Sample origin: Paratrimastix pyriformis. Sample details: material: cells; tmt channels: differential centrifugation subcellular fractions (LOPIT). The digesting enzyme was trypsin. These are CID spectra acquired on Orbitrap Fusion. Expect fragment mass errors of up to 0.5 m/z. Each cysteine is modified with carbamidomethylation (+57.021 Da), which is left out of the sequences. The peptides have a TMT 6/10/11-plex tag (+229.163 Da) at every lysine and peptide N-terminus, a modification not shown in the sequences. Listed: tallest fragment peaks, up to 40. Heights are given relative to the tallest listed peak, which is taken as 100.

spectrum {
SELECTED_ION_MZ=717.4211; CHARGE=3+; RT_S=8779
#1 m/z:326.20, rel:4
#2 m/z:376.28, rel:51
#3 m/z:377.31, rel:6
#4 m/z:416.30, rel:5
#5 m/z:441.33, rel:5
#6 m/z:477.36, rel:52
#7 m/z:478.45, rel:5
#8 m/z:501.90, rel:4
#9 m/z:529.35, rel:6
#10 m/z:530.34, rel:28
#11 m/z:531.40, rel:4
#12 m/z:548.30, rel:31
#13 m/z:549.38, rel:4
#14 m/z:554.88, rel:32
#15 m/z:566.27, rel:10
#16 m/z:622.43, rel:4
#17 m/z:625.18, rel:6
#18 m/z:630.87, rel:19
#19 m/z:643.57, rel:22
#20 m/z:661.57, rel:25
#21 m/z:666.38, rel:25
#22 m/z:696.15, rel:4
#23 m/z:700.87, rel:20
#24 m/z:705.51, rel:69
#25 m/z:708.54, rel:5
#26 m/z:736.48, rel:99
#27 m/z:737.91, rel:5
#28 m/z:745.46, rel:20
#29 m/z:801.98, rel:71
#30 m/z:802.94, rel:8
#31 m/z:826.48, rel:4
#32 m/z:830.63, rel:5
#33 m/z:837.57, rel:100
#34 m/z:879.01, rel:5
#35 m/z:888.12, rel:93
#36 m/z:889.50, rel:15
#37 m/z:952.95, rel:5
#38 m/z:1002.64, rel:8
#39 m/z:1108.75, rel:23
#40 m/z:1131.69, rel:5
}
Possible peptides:
  ILFATNLEEASALATK 0.90
Elemental formula: C92[13C]8H166N20[15N]2O29
Calculated monoisotopic mass: 2149.2400 Da
Mass error: +0.7 ppm
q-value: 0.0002
Protein match: Histidine kinase (PAPYR_3615, A0ABQ8UM18)
Organism: Paratrimastix pyriformis
Observed mass: 2149.241 Da
Order not shown by the fragments: I1-N6, S11-A12
Annotation: 376.28: y1 | 377.31: y1 iso1 | 477.36: y2 | 478.45: y2 iso1 | 530.34: y3-H2O | 548.30: y3 | 549.38: y3 iso1 | 630.87: b9++ | 643.57: y4-H2O | 661.57: y4 | 666.38: b10++ | 700.87: b11-H2O++ | 736.48: b12-H2O++ | 745.46: b12++ | 801.98: b13++ | 837.57: b14++ | 879.01: b15-H2O++ | 888.12: b15++ | 889.50: b6 | 1002.64: b7 | 1131.69: b8